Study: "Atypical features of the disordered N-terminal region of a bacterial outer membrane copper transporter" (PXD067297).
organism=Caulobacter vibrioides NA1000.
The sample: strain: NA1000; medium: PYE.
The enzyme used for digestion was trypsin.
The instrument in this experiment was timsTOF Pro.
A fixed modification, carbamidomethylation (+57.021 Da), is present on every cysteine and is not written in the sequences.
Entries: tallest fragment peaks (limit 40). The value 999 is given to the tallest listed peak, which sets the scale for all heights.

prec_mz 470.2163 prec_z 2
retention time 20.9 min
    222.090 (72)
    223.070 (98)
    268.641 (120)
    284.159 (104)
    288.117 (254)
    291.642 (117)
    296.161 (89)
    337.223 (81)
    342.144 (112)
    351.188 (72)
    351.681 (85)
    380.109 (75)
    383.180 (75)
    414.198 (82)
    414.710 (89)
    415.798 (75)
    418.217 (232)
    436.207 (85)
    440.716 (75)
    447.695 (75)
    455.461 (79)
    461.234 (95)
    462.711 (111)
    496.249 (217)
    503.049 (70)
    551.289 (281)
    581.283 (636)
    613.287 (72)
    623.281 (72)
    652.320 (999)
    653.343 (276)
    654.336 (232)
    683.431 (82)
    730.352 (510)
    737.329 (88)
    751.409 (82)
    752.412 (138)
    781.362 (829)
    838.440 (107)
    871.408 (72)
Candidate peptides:
#1 SAEAYGWR [0.90]
Mods: none
Monoisotopic mass: 938.4246 Da
Error: -7.0 ppm
Bond coverage: 4 of 7
Protein: Anhydro-N-acetylmuramic acid kinase (anmK, Q9A757)
Protein's organism: Caulobacter vibrioides
Order not shown by the fragments: S1-A2, G6-R8
What each peak is: 288.117 is b3, 418.217 is y3, 581.283 is y4, 652.320 is y5, 781.362 is y6